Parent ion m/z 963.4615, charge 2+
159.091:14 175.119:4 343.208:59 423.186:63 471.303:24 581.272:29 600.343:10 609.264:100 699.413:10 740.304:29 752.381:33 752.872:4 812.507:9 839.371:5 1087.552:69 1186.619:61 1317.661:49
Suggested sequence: (pyro)-QPVDWMVC(cam)DIVEKPAR
Match probability: 99%
Modifications: cyclisation to pyroglutamate on the N-terminus and carbamidomethylation on C8 | Chemical formula: C85H132N22O25S2 | Calculated mass: 1924.9175 Da | Precursor error: -4.7 ppm | Bonds covered: 9 of 15 | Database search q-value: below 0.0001 | Species: Pseudomonas putida | Precursor neutral mass: 1924.908 Da
Peaks accounted for: 159.09 -> imm W | 175.12 -> y1 | 343.21 -> y3 | 423.19 -> b4 | 471.30 -> y4 | 581.27 -> a5 | 600.34 -> y5 | 609.26 -> b5 | 699.41 -> y6 | 740.30 -> b6 | 839.37 -> b7 | 1087.55 -> y9 | 1186.62 -> y10 | 1317.66 -> y11

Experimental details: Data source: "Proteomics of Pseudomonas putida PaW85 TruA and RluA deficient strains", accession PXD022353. Origin (species): Pseudomonas putida KT2440. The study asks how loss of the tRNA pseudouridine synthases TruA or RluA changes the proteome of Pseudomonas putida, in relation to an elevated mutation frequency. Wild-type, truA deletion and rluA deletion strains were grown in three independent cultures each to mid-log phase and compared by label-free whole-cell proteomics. Protein digestion was performed with trypsin. Acquisition was done on LTQ Orbitrap XL.